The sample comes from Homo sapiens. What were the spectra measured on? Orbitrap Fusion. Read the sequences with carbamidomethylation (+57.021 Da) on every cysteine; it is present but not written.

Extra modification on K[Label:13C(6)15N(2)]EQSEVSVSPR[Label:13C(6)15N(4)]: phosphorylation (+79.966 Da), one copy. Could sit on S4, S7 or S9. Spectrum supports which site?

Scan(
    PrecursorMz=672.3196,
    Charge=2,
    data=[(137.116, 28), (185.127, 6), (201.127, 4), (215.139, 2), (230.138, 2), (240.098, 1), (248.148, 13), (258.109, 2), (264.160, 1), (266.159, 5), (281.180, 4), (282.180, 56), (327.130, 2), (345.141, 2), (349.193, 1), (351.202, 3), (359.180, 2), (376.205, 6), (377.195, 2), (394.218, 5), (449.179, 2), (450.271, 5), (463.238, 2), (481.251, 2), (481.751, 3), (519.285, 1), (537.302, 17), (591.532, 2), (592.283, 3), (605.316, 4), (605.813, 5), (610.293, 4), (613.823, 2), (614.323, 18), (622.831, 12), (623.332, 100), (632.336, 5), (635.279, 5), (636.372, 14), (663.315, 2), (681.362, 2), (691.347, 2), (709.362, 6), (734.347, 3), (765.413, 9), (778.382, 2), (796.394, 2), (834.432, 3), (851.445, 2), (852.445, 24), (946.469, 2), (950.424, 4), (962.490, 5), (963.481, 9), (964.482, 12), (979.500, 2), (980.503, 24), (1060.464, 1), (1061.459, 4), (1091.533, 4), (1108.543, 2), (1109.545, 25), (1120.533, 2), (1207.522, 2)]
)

Localized to S9: K[Label:13C(6)15N(2)]EQSEVSVS[Phospho]PR[Label:13C(6)15N(4)]. It is S9, and not S7, that fits y3 at 449.179 and b7 at 796.394. ion(s): b5 at 610.293, y5 at 635.279 and b6 at 709.362 | fits: S9 | does not fit: S4.

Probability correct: 0.99
Peak assignments: 185.127 [y1], 282.180 [y2], 449.179 [y3], 635.279 [y5], 734.347 [y6], 950.424 [y8], 1207.522 [y10], 266.159 [b2], 394.218 [b3], 481.251 [b4], 610.293 [b5], 709.362 [b6], 796.394 [b7], 351.202 [y3-H3PO4], 450.271 [y4-H3PO4], 537.302 [y5-H3PO4], 636.372 [y6-H3PO4], 765.413 [y7-H3PO4], 852.445 [y8-H3PO4], 980.503 [y9-H3PO4], 1060.464 [y9-H2O], 1061.459 [y9-NH3], 1109.545 [y10-H3PO4], 248.148 [b2-H2O], 376.205 [b3-H2O], 377.195 [b3-NH3], 463.238 [b4-H2O], 592.283 [b5-H2O], 691.347 [b6-H2O], 778.382 [b7-H2O], 964.482 [b9-H3PO4], 681.362 [a6], 623.332 [p-H3PO4++], 663.315 [p-H2O++], 240.098 [internal EQ-H2O], 258.109 [internal EQ], 327.130 [internal EQS-H2O], 345.141 [internal EQS]